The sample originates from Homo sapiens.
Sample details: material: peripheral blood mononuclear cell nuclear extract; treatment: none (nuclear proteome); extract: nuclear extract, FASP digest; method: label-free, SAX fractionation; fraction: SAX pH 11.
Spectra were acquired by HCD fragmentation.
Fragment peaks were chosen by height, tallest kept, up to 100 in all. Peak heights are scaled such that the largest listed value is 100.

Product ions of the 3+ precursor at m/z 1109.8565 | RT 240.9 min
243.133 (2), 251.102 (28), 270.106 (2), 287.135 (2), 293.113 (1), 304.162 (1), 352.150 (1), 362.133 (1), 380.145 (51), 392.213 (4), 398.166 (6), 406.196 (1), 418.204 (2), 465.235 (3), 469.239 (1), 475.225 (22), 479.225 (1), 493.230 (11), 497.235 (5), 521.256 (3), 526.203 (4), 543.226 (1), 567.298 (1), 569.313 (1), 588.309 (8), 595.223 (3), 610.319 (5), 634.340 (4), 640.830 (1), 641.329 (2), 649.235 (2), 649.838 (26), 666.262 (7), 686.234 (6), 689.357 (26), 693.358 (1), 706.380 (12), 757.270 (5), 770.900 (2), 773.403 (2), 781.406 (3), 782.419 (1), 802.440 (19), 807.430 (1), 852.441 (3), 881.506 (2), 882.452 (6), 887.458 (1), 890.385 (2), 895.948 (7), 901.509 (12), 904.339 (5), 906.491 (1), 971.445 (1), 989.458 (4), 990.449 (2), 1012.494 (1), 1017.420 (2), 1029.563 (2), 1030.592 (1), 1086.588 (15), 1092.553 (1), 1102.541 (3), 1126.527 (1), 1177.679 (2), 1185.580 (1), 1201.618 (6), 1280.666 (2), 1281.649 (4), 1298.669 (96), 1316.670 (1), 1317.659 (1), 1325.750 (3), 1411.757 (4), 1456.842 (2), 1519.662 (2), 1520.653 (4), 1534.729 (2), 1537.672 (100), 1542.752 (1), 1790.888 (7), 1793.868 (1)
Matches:
  EN(deam)EMATAASSSSLEKSYELPDGQVITIGNER (confident)
Elemental formula: C138H223N37O56S
Monoisotopic mass: 3326.5460 Da
Mass error: +0.5 ppm
Explained intensity: 83%
Backbone bonds with an ion: 15 of 30
Fragment annotation:
ion	m/z
int LE	243.133
int SY	251.102
int PDG	270.106
y2-NH3	287.135
int YE	293.113
y2	304.162
int SYE-H2O	362.133
int SYE	380.145
int PDGQ	398.166
int YEL	406.196
y3	418.204
y4	475.225
int SYEL	493.230
int PDGQV	497.235
y5	588.309
int PDGQVI	610.319
y12-H2O++	640.830
y12-NH3++	641.329
y12++	649.838
y6	689.357
y13++	706.380
y14++	770.900
y7	802.440
y15++	852.441
y16++	895.948
y8	901.509
y9	1029.563
y10	1086.588
y11	1201.618
y12-H2O	1280.666
y12-NH3	1281.649
y12	1298.669
y13	1411.757
b15-H2O	1519.662
b15-NH3	1520.653
b15	1537.672
y16	1790.888